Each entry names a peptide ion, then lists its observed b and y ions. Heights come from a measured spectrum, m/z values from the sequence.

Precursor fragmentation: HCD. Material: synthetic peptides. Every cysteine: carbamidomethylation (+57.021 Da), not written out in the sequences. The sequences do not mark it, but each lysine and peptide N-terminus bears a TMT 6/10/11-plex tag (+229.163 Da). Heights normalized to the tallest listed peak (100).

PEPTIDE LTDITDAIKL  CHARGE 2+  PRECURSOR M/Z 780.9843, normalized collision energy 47
1072.609|2 [b8]
959.525|13 [b7]
888.488|41 [b6]
788.508|4 [y5]
773.461|6 [b5]
673.481|14 [y4]
672.413|12 [b4]
602.444|7 [y3]
559.329|100 [b3]
489.360|30 [y2]
444.302|12 [b2]
343.254|43 [b1]
132.102|3 [y1]

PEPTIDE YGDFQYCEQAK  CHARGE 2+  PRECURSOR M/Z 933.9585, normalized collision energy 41
1420.604|1 [b9]
1302.635|1 [y8]
1292.546|3 [b8]
1163.503|3 [b7]
1155.567|1 [y7]
1027.508|3 [y6]
1003.472|5 [b6]
864.445|5 [y5]
840.409|26 [b5]
712.350|18 [b4]
704.414|6 [y4]
575.371|9 [y3]
565.282|100 [b3]
450.255|11 [b2]
447.313|18 [y2]
393.234|22 [b1]
376.276|28 [y1]

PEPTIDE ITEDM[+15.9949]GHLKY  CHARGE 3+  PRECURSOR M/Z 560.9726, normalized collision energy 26
892.428|22 [b6]
846.503|5 [y5]
835.407|7 [b5]
789.482|6 [y4]
688.371|77 [b4]
669.832|7 [y9++]
652.423|82 [y3]
573.345|11 [b3]
571.789|36 [b8++]
539.339|100 [y2]
515.247|72 [b7++]
497.273|52 [y6++]
444.302|2 [b2]
423.755|11 [y5++]
395.245|27 [y4++]
343.254|3 [b1]

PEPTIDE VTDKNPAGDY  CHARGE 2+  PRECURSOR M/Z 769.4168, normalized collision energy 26
1209.595|10 [y9]
1108.547|3 [y8]
1016.614|6 [b5]
993.520|18 [y7]
902.571|2 [b4]
678.880|100 [b9++]
636.262|2 [y6]
621.366|11 [b8++]
592.856|23 [b7++]
557.337|4 [b6++]
545.313|22 [b3]
522.219|7 [y5]
508.811|13 [b5++]
430.286|2 [b2]
329.239|8 [b1]